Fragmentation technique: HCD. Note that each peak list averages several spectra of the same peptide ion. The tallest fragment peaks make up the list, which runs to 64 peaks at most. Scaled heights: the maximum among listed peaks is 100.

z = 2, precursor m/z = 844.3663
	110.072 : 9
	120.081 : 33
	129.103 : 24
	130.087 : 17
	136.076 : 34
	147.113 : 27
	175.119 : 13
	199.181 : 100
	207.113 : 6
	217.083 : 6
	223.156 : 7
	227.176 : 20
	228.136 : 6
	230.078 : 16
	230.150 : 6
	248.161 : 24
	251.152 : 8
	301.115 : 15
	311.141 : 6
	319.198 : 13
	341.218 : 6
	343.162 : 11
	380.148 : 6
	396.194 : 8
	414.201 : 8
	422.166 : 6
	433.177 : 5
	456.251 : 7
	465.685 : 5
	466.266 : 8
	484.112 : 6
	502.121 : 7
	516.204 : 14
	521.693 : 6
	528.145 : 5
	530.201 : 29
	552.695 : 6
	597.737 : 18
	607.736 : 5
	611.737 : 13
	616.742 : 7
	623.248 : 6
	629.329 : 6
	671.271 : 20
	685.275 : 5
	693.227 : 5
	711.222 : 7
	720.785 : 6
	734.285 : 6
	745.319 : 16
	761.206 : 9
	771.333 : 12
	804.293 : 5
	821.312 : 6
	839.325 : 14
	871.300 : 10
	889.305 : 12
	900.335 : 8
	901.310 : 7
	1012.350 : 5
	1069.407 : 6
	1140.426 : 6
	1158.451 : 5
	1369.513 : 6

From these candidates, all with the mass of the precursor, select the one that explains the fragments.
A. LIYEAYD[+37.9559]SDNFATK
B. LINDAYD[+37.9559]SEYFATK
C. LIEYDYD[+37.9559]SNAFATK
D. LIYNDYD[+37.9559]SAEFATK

B, i.e. LINDAYD[+37.9559]SEYFATK. Matched b and y ion counts: 6 for A, 9 for B, 6 for C and 7 for D.

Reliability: 99%
Peak annotations: y1+ 147.113; y2+ 248.161; y3+ 319.198; y4+ 466.266; y5+ 629.329; y10++ 616.742; b2+ 227.176; b3+ 341.218; b4+ 456.251; y1-H2O+ 129.103; y1-NH3+ 130.087; y2-H2O+ 230.150; y7-H2O++ 414.201; y10-H2O++ 607.736; a2+ 199.181; internal SE 217.083; internal IN 228.136; internal ND 230.078; internal NDA 301.115; internal YF 311.141; internal IND 343.162; internal SEY 380.148; immonium F 120.081; immonium Y 136.076